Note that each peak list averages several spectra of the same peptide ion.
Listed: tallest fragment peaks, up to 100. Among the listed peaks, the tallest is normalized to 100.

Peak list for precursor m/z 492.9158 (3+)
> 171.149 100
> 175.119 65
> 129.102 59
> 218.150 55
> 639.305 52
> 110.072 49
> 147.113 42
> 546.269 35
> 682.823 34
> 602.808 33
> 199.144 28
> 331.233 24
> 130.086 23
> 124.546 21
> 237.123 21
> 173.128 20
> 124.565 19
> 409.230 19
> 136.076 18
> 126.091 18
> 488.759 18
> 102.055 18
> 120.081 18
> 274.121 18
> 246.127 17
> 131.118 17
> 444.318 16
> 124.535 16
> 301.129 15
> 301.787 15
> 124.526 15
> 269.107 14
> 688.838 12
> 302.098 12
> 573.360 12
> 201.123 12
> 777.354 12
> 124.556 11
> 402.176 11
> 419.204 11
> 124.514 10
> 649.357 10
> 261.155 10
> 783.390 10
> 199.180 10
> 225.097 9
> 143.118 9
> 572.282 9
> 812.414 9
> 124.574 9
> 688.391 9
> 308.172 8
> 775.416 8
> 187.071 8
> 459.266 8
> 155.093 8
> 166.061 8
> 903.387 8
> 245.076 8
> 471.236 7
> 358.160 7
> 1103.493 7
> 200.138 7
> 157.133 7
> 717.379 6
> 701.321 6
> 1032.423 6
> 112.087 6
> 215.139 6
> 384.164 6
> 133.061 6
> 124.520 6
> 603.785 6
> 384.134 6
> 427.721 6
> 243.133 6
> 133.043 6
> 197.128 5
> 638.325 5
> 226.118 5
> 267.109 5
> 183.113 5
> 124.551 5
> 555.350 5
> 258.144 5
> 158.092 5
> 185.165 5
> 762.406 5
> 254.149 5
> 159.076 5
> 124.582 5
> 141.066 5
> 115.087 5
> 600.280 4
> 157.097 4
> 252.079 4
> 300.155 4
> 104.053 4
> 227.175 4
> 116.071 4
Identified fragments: 129.102 is y1-18; 218.150 is y2; 110.072 is imm(H); 147.113 is y1; 331.233 is y3; 130.086 is y1-17; 237.123 is a2; 136.076 is imm(Y); 102.055 is imm(E); 444.318 is y4; 573.360 is y5; 201.123 is y2-17; 402.176 is b3; 688.391 is y6; 775.416 is y7; 358.160 is internal-DEL; 200.138 is y2-18; 384.164 is b3-18; 555.350 is y5-18
Proposed peptides:
* TYHK(+43.01)ESDELIAK (confidence 0.98)
Chemical formula: C64H101N17O23
Calculated mass: 1475.7256 Da
Share of listed intensity explained: 28%
Bond coverage: 8 of 11
Stretches of unproven order: T1-H3, K4-E5

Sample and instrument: The sample is from Escherichia coli. Peptide fragmentation: HCD.